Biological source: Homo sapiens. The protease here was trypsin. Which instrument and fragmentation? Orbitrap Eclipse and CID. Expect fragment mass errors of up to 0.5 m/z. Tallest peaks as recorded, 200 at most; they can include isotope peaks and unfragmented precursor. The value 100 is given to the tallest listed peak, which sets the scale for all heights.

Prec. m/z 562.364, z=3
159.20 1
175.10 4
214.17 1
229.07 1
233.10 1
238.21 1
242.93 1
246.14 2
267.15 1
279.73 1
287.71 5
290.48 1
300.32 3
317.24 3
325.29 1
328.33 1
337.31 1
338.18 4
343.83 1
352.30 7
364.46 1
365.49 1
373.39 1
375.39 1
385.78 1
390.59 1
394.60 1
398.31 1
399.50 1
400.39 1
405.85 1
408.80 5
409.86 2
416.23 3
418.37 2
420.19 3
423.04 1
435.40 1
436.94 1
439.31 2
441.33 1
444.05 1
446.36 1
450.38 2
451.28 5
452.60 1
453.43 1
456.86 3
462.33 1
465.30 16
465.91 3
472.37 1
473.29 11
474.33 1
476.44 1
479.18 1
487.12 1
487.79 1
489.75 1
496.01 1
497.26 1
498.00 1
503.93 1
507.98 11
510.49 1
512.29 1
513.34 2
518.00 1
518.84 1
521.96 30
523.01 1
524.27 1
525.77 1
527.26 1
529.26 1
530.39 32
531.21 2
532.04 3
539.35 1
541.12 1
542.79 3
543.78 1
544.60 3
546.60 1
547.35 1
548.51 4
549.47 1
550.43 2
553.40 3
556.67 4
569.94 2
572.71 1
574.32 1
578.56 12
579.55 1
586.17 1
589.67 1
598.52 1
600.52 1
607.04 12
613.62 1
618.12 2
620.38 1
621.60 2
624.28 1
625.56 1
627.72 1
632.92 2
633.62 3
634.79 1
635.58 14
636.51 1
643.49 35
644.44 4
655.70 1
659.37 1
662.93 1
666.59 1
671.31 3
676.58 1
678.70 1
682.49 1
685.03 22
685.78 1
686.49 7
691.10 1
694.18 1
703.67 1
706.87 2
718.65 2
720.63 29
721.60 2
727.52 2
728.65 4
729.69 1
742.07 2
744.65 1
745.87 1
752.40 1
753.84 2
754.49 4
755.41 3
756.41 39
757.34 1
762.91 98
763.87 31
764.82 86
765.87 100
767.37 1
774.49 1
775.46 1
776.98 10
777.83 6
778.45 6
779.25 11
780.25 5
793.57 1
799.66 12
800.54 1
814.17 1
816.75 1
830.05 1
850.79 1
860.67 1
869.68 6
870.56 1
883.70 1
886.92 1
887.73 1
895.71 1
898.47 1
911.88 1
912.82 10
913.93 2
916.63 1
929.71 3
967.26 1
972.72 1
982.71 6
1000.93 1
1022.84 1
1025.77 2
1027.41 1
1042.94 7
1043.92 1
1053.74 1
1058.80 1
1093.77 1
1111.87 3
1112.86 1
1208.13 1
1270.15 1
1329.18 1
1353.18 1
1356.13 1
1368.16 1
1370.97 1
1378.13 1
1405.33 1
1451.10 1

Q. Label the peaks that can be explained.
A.
175.10: y1
287.71: b2++
300.32: y3-NH3
317.24: y3
352.30: b3++
408.80: b4++
416.23: y4
465.30: b5++
473.29: y5
474.33: y5 13C
521.96: b6++
530.39: y6
531.21: y6 13C
578.56: b7++
607.04: b8++
635.58: b9++
643.49: y7
644.44: y7 13C
685.03: b10++
686.49: b3-NH3
720.63: b11++
756.41: y8 or b12++
799.66: b4-NH3
800.54: b4-NH3 13C
869.68: y9
870.56: y9 13C
929.71: b5
982.71: y10
1111.87: y11
1112.86: y11 13C

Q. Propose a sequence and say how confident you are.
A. (tmtpro)-LRELLIIGGVAAR - 99%

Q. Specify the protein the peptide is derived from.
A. ATP-dependent RNA helicase DDX1 (DDX1, Q92499), residues 318 to 330.